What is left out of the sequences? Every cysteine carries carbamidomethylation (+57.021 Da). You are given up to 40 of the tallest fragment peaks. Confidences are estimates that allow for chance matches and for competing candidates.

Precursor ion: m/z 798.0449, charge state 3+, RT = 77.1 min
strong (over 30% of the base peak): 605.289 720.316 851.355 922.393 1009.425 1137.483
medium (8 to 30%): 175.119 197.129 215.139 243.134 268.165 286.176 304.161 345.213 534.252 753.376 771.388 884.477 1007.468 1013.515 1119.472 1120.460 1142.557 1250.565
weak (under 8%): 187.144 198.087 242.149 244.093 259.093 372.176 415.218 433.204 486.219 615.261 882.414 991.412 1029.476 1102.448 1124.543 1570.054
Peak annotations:
| m/z | ion |
|---|---|
| 175.119 | y1 |
| 304.161 | y2 |
| 433.204 | y3 |
| 534.252 | y4 |
| 605.289 | y5 |
| 720.316 | y6 |
| 851.355 | y7 |
| 922.393 | y8 |
| 1009.425 | y9 |
| 1137.483 | y10 |
| 1250.565 | y11 |
| 215.139 | b2 |
| 286.176 | b3 |
| 771.388 | b7 |
| 884.477 | b8 |
| 1013.515 | b9 |
| 1142.557 | b10 |
| 991.412 | y9-18 |
| 1119.472 | y10-18 |
| 1120.460 | y10-17 |
| 197.129 | b2-18 |
| 268.165 | b3-18 |
| 753.376 | b7-18 |
| 1124.543 | b10-18 |
| 187.144 | a2 |
| 242.149 | int(QL) |
| 243.134 | int(LE) |
| 244.093 | int(DQ) |
| 259.093 | int(EE) |
| 372.176 | int(LEE) |
| 415.218 | int(TALE) |
| 486.219 | int(LEDQ) |
Plausible peptides:
#1 ITALEDQLEEIQSAMDATEER, probability 0.99
Modified residues: none | Formula: C98H162N26O41S | Calculated monoisotopic mass: 2391.1111 Da | Error: +0.7 ppm | Explained intensity: 92% | Backbone bonds with an ion: 16 of 20 | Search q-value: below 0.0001 | Residues the ladder does not order: I1-T2, L4-Q7

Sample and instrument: Species sampled: Schistosoma mansoni. Recorded for this sample: material: esophageal fragment; time: adult, 45 days after mouse infection. The digestion used trypsin.